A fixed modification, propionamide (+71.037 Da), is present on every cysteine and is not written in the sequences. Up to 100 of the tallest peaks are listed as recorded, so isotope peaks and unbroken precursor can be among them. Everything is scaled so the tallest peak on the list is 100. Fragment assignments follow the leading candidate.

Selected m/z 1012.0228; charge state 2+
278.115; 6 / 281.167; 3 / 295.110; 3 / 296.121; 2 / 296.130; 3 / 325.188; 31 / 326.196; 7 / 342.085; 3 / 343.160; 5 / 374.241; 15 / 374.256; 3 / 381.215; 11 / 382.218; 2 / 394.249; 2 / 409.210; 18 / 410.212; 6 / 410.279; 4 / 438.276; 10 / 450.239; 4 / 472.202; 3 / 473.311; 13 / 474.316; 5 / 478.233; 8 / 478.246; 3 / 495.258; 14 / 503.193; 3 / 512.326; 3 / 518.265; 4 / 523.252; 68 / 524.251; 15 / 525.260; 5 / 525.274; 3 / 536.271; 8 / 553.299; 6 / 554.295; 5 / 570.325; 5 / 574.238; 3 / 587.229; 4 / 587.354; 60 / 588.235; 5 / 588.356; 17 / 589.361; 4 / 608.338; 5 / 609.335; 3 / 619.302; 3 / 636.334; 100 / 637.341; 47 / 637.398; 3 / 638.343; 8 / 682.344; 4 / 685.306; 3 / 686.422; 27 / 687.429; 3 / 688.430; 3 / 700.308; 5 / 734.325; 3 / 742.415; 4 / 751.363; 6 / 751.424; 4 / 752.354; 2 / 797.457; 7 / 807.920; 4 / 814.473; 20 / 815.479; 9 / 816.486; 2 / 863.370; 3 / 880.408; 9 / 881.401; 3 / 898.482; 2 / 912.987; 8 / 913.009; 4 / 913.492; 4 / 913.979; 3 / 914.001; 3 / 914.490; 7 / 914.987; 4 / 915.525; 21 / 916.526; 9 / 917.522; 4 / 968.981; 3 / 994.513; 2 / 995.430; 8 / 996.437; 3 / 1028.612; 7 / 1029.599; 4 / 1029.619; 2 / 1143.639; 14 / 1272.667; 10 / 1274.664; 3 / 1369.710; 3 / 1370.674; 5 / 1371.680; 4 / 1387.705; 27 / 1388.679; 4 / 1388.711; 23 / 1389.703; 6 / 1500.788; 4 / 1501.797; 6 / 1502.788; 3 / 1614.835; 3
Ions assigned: 374.241: y3 +NLK, 473.311: y4 +V, 587.354: y5 +N, 686.422: y6 +V, 814.473: y7 +Q, 915.525: y8 +T, 1028.612: y9 +L, 1143.639: y10 +D, 1272.667: y11 +E, 1387.705: y12 +D, 1500.788: y13 +I, 1614.835: y14 +N, 807.920: y14^2, 912.987: y16^2 +PI, 296.121: b3 +(pyro)-QSP, 409.210: b4 +I, 523.252: b5 +N, 636.334: b6 +I, 751.363: b7 +D, 880.408: b8 +E, 995.430: b9 +D, 570.325: y5-17, 797.457: y7-17, 1369.710: y12-18, 1370.674: y12-17, 278.115: b3-18, 619.302: b6-17, 734.325: b7-17, 863.370: b8-17, 381.215: a4, 495.258: a5, 608.338: a6, 325.188: int PIN, 343.160: int NID, 472.202: int NIDE, 553.299: int PINID, 682.344: int PINIDE, 382.218: a4 isotope, 410.212: b4 isotope, 474.316: y4 isotope, 524.251: b5 isotope, 525.260: b5 2nd isotope, 588.356: y5 isotope, 589.361: y5 2nd isotope, 637.341: b6 isotope, 638.343: b6 2nd isotope, 687.429: y6 isotope, 815.479: y7 isotope, 816.486: y7 2nd isotope, 913.492: y16^2 isotope, 914.001: y16^2 2nd isotope, 916.526: y8 isotope, 917.522: y8 2nd isotope, 996.437: b9 isotope, 1029.619: y9 isotope, 1371.680: y12-17 isotope, 1388.711: y12 isotope, 1389.703: y12 2nd isotope, 1501.797: y13 isotope, 1502.788: y13 2nd isotope
Sequence: (pyro)-QSPINIDEDLTQVNVNLK (99%)
Molecular formula: C87H143N23O32
Explained intensity: 83%
Bonds covered: 14 of 17
Protein match: Receptor-type tyrosine-protein phosphatase zeta (PTPRZ1, P23471)
Taxon: Homo sapiens
Order not fixed by the main ion series: Q1-S2, N16-K18

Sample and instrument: The sample originates from Homo sapiens. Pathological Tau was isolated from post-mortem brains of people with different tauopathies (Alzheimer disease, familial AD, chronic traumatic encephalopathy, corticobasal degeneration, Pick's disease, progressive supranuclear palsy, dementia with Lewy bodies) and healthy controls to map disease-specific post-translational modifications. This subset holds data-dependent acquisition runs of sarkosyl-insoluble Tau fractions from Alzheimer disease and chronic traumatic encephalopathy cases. The sample: material: cerebral cortex; clinical group: chronic traumatic encephalopathy; extract: sarkosyl-insoluble fraction. Digest: trypsin. The spectra were recorded on timsTOF Pro.